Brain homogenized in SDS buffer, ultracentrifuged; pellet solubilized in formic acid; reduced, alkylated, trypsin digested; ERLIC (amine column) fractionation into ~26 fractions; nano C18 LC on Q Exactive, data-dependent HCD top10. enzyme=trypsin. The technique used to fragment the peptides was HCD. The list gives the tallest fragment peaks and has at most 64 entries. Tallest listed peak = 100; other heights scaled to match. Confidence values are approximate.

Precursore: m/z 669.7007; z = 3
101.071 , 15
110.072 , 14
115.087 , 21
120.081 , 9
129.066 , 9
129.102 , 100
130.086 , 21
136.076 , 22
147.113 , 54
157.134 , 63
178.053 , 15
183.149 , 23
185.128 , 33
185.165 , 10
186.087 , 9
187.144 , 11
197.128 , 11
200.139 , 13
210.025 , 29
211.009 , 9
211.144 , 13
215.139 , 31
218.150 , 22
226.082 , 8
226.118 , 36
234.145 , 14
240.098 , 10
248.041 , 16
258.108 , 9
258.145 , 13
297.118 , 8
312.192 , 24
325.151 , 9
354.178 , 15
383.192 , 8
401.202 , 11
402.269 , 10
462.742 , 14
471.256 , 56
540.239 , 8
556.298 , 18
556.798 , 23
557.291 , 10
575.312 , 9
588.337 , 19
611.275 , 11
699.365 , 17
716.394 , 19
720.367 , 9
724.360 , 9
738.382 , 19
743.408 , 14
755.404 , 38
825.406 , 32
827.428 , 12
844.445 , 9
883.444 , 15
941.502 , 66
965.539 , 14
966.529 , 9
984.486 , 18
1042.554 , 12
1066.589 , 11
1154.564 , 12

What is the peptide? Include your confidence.
LKEQGQAPITPQQGQ[Deamidated]ALAK 98%

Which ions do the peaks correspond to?
ion	m/z
immonium Q	101.07
y1-H2O+	129.10
y1-NH3+	130.09
y1+	147.11
y2-H2O+	200.14
y2+	218.15
internal GQ[Deamidated]A	258.11
internal PIT	312.19
internal PQQ	354.18
y4+	402.27
y9-NH3++	462.74
y9++	471.26
internal PQQGQ[Deamidated]	540.24
y6+	588.34
internal PQQGQ[Deamidated]A	611.28
y7-NH3+	699.37
y7+	716.39
b7-NH3+	738.38
b7+	755.40
y8-NH3+	827.43
y8+	844.45
y9+	941.50
b9+	965.54
y10+	1042.55
b10+	1066.59

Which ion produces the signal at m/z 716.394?
The m/z 716.394 peak is y7+, meaning the last 7 residues (QGQALAK), charge 1+.

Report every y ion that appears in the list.
y1, y2, y4, y6, y7, y8, y9 and y10.

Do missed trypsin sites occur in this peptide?
Number missed: 1, directly after K2.